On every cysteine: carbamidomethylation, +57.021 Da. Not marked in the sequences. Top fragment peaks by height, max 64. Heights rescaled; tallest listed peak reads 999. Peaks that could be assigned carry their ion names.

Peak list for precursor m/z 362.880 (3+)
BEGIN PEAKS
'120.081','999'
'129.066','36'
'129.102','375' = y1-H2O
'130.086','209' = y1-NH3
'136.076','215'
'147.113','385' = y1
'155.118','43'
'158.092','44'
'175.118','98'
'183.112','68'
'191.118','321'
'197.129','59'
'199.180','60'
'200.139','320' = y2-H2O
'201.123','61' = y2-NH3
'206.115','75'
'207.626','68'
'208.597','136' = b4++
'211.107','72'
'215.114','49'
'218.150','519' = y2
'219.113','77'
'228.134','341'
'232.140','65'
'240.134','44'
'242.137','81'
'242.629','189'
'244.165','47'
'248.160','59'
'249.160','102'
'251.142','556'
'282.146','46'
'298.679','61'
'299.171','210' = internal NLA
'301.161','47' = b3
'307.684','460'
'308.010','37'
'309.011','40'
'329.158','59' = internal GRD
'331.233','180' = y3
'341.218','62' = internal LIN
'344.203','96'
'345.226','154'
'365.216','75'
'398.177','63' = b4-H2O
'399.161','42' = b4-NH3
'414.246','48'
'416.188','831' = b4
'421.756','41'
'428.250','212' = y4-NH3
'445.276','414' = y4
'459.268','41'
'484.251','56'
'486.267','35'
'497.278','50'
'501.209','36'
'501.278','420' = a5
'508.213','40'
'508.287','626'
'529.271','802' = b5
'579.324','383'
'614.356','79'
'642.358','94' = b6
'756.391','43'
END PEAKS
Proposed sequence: SGRDLINLAK [confident]
Molecular formula: C46H83N15O15
Calculated monoisotopic mass: 1085.6193 Da
Share of listed intensity explained: 47%
Cleavages seen: 7 of 9
Measured neutral mass: 1085.618 Da

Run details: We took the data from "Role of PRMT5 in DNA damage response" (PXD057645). Sample origin: Homo sapiens. The study examines PRMT5, a symmetric arginine dimethyltransferase, and its interacting nuclear and mitochondrial proteins in human cells, and evaluates arginine methylation of these partners. Cleaved with trypsin. Measured on Orbitrap Exploris 240 (HCD).